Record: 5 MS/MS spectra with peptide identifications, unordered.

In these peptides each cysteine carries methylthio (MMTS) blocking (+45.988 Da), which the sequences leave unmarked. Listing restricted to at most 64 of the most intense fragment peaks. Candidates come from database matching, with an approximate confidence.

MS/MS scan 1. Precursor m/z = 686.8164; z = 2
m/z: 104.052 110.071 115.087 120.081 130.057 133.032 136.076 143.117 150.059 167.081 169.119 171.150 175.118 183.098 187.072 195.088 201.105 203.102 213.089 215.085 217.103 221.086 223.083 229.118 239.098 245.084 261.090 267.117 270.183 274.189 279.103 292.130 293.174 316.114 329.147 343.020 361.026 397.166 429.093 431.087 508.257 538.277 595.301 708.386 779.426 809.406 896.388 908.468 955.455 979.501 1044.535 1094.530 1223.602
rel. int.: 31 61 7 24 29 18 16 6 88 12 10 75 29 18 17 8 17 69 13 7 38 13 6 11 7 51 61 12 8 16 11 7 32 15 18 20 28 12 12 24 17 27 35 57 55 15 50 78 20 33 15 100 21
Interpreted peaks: 150.059 y1, 279.103 y2, 270.183 b3, 538.277 b5, 595.301 b6, 708.386 b7, 779.426 b8, 908.468 b9, 979.501 b10, 1094.530 b11, 261.090 y2-H2O, 171.150 a2, 187.072 internal AD, 195.088 internal HG, 316.114 internal EAD, 397.166 internal AMHG, 104.052 imm M, 110.071 imm H
Top candidate: VVAMHGLAEADEM - 0.99

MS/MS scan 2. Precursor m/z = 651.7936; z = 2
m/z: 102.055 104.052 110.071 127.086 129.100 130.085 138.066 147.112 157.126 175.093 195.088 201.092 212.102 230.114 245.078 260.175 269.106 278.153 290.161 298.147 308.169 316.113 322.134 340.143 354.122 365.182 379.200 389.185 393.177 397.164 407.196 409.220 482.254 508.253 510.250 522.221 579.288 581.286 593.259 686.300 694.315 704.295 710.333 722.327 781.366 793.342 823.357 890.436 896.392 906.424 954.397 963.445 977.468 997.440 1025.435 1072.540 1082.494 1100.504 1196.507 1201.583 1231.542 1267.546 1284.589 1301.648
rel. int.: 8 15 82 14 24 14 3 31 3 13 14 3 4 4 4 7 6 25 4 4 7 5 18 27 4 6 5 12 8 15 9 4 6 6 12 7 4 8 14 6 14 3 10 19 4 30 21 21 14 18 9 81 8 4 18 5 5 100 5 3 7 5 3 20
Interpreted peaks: 147.112 y1, 278.153 y2, 407.196 y3, 522.221 y4, 593.259 y5, 793.342 y7, 906.424 y8, 963.445 y9, 1100.504 y10, 1231.542 y11, 340.143 b3, 397.164 b4, 510.250 b5, 581.286 b6, 710.333 b7, 781.366 b8, 896.392 b9, 1025.435 b10, 130.085 y1-NH3, 389.185 y3-H2O, 704.295 y6-H2O, 1082.494 y10-H2O, 322.134 b3-H2O, 482.254 a5, 997.440 a10, 195.088 internal HG, 245.078 internal DE, 269.106 internal MH, 308.169 internal HGL, 316.113 internal EAD, 102.055 imm E, 104.052 imm M, 110.071 imm H
Top candidate: AMHGLAEADEMK - 0.99

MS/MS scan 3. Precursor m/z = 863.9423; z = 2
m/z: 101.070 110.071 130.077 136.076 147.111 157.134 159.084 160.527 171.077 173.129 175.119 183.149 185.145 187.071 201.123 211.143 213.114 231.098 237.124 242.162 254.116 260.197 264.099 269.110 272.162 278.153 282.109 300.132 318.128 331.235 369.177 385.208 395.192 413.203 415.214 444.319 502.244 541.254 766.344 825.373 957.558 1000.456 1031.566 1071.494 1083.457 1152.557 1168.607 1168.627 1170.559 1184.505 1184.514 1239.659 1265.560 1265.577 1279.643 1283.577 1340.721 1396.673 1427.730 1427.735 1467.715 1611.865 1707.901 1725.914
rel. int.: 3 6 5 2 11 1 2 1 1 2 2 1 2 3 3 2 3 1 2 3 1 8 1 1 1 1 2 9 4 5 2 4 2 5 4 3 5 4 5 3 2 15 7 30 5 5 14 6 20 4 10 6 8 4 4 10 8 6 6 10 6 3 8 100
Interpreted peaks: 147.111 y1, 260.197 y2, 331.235 y3, 444.319 y4, 1031.566 y9, 1168.627 y10, 1239.659 y11, 1340.721 y12, 1427.735 y13, 1611.865 y15, 187.071 b2, 825.373 b8, 1083.457 b10, 1184.505 b11, 1283.577 b12, 1396.673 b13, 1467.715 b14, 369.177 b4-H2O, 541.254 b6-H2O, 1265.560 b12-H2O, 272.162 a3, 110.071 imm H
Top candidate: DAISTAHEEETVLALK - 0.99

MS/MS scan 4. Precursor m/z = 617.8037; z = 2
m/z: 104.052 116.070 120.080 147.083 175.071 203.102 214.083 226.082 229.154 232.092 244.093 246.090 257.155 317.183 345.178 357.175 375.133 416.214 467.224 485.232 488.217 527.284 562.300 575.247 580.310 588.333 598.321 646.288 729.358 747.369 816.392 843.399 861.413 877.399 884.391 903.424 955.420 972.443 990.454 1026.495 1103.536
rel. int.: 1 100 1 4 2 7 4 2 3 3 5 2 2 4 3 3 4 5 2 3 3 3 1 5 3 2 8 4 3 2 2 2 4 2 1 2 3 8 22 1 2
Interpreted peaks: 175.071 b2, 232.092 b3, 345.178 b4, 416.214 b5, 747.369 b8, 861.413 b9, 990.454 b10, 1103.536 b11, 214.083 b3-H2O, 485.232 b6-H2O, 598.321 b7-H2O, 729.358 b8-H2O, 843.399 b9-H2O, 972.443 b10-H2O, 317.183 a4, 357.175 internal NEI, 375.133 internal MNE, 488.217 internal IMNE, 104.052 imm M
Top candidate: SSGLASIMNEIP(ox) - 0.98

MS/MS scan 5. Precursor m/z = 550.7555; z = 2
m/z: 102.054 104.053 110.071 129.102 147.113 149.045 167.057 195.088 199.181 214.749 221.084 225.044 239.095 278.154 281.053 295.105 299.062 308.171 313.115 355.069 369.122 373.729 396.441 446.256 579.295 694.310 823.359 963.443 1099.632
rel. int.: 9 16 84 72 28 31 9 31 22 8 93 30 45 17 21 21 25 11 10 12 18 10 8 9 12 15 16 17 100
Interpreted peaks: 147.113 y1, 278.154 y2, 963.443 y9, 195.088 b2, 308.171 b3, 579.295 b6, 694.310 b7, 823.359 b8, 129.102 y1-H2O, 102.054 imm E, 104.053 imm M, 110.071 imm H
Top candidate: HGLAEADEMK - 0.99

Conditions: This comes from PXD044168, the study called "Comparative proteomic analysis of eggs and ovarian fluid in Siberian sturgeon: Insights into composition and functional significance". The material is from Acipenser baerii. Comparative proteomic study of eggs and ovarian fluid collected from the same five hormonally stimulated Siberian sturgeon females in the spawning season. The aim was to characterise the protein composition of both materials and identify differentially abundant proteins and their functions. The proteins underwent trypsin digestion. Acquired on Orbitrap Exploris 480.